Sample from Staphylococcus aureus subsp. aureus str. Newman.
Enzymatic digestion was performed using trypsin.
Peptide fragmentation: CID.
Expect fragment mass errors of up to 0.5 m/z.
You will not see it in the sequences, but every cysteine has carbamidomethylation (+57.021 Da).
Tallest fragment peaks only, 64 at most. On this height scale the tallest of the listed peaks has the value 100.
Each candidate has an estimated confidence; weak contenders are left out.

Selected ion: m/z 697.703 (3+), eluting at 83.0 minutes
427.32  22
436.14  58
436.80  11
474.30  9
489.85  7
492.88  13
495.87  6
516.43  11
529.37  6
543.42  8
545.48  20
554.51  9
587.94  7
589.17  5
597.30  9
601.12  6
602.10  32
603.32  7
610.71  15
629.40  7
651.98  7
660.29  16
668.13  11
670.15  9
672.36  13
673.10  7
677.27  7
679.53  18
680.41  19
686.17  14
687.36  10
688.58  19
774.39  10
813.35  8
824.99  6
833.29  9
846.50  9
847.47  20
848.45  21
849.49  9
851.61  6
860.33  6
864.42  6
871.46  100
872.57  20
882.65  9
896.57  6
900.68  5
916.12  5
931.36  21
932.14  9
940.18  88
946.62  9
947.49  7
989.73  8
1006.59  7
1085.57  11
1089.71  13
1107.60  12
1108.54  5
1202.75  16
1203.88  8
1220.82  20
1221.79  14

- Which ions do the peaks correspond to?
  427.32 b4 | 436.14 y8++ | 474.30 y4 | 492.88 y9++ | 543.42 y10++ | 545.48 b10-H2O++ | 554.51 b10++ | 602.10 b11-H2O++ | 660.29 y6 | 774.39 y7 | 833.29 y15++ | 871.46 y8 | 872.57 y8 isotope | 882.65 y16++ | 940.18 y17++ | 989.73 y18++ | 1006.59 b9 | 1085.57 y10 | 1107.60 b10 | 1108.54 b10 isotope | 1202.75 b11-H2O | 1203.88 b11-H2O isotope | 1220.82 b11 | 1221.79 b11 isotope

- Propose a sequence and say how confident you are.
  IVDVEIHTVTLPNGETSTR(+10), probability 99%